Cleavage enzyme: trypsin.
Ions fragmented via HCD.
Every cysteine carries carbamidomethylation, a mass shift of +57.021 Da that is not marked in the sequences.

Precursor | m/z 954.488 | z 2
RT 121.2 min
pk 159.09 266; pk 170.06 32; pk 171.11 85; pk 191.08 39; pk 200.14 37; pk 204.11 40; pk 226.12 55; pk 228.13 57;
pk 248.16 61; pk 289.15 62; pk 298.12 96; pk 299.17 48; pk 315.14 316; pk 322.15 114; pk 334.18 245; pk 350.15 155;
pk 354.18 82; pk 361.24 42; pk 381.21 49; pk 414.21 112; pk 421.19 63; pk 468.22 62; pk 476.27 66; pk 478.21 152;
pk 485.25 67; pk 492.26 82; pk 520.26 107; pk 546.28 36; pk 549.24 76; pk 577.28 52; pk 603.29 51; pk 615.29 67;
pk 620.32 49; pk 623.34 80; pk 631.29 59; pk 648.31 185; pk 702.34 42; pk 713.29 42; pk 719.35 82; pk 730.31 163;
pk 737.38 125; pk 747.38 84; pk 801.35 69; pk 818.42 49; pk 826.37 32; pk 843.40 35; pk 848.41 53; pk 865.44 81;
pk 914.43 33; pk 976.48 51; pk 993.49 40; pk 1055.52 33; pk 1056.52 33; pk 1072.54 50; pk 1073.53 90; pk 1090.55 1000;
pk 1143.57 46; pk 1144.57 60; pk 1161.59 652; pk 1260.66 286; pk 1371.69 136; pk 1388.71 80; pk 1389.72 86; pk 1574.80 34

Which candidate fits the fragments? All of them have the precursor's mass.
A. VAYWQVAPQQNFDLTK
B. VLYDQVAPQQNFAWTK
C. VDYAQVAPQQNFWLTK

A, peptide VAYWQVAPQQNFDLTK. A count of matched b and y ions gives 18 for A, 2 for B and 4 for C.

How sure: confident
Fragment annotation:
248.16 y2
361.24 y3
476.27 y4
623.34 y5
737.38 y6
865.44 y7
993.49 y8
1090.55 y9
1161.59 y10
1260.66 y11
1388.71 y12
1574.80 y13
171.11 b2
334.18 b3
520.26 b4
648.31 b5
747.38 b6
818.42 b7
848.41 y7-NH3
976.48 y8-NH3
1072.54 y9-H2O
1073.53 y9-NH3
1143.57 y10-H2O
1144.57 y10-NH3
1371.69 y12-NH3
631.29 b5-NH3
492.26 a4
200.14 int. QV-CO
226.12 int. PQ
228.13 int. QV
299.17 int. QVA
315.14 int. WQ
322.15 int. YW-CO
350.15 int. YW
354.18 int. PQQ
414.21 int. WQV
421.19 int. AYW
468.22 int. PQQN
478.21 int. YWQ
485.25 int. WQVA
549.24 int. AYWQ
577.28 int. YWQV
615.29 int. PQQNF
730.31 int. PQQNFD
159.09 W immonium
1389.72 y12 iso1